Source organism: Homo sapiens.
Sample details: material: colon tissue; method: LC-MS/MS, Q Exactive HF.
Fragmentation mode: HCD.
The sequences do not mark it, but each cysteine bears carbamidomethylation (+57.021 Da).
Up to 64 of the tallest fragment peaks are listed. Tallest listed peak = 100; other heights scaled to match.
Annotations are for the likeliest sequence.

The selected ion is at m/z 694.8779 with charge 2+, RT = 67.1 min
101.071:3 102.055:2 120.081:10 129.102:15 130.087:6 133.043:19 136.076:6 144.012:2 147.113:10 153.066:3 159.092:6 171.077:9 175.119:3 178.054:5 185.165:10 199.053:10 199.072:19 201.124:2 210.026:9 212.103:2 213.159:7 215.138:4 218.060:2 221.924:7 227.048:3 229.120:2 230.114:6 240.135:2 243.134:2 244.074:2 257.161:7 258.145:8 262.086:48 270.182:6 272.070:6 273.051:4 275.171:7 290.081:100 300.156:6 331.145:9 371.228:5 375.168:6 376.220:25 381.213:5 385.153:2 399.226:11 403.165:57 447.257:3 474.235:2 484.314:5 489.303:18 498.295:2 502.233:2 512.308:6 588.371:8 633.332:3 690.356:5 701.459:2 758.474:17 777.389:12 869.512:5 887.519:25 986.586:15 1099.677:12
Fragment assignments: 147.113 is y1, 275.171 is y2, 376.220 is y3, 489.303 is y4, 588.371 is y5, 701.459 is y6, 758.474 is y7, 887.519 is y8, 986.586 is y9, 1099.677 is y10, 290.081 is b2, 403.165 is b3, 502.233 is b4, 129.102 is y1-H2O, 130.087 is y1-NH3, 257.161 is y2-H2O, 258.145 is y2-NH3, 371.228 is y7-NH3²⁺, 869.512 is y8-H2O, 272.070 is b2-H2O, 385.153 is b3-H2O, 133.043 is a1, 262.086 is a2, 375.168 is a3, 474.235 is a4, 185.165 is int(LV-CO), 201.124 is int(VE-CO), 212.103 is int(TQ-H2O), 213.159 is int(LV), 215.138 is int(LT), 229.120 is int(VE), 230.114 is int(TQ), 243.134 is int(EL), 270.182 is int(GLV), 300.156 is int(EGL), 399.226 is int(LVEG), 101.071 is imm(Q), 102.055 is imm(E)
Proposed peptides:
- CELVEGLVLTQK 99%
Modified residues: only the fixed ones; Formula: C60H105N15O20S; Theoretical neutral mass: 1387.7381 Da; Matched intensity: 76%; Cleavages seen: 10 of 11; Source protein: T-complex protein 1 subunit delta (CCT4, P50991); Order not fixed by the main ion series: C1-E2